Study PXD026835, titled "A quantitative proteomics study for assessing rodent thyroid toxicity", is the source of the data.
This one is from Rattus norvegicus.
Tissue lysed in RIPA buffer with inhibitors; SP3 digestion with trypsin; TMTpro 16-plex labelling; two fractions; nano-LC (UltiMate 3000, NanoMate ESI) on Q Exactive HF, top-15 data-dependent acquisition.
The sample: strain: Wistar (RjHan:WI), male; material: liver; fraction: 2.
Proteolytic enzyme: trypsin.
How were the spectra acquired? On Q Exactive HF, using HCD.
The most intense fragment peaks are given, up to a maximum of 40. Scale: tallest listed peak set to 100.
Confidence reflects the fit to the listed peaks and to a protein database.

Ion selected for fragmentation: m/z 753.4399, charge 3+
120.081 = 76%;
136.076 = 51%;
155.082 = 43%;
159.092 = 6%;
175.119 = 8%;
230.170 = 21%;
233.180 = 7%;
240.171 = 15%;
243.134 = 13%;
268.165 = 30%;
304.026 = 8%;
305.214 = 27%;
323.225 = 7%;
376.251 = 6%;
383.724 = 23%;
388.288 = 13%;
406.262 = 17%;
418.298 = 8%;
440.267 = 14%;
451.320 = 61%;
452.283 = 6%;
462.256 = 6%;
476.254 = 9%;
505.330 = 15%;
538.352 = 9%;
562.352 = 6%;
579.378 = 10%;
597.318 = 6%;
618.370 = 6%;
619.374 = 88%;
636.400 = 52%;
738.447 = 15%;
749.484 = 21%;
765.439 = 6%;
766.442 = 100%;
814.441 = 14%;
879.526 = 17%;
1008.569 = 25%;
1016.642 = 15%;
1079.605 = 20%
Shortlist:
1) [+304.2071]-TVNFLEAYPGILGQK[+304.2071] - 99%
Chemical formula: C93[13C]14H170N20[15N]4O28; Error: +0.5 ppm; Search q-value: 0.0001; Source protein: Peroxisomal acyl-coenzyme A oxidase 3 (Acox3, Q63448); Residues: 485-499; Taxon: Rattus norvegicus
Assigned peaks: Imm-F 120.081, Imm-Y 136.076, int PG 155.082, int LE 243.134, int PGI 268.165, intact tag 305.214, b1 406.262, y1 451.320, b2 505.330, y2-NH3 562.352, y2 579.378, b3 619.374, y3 636.400, a4 738.447, y4 749.484, b4 766.442, b5 879.526, b6 1008.569, y7 1016.642, b7 1079.605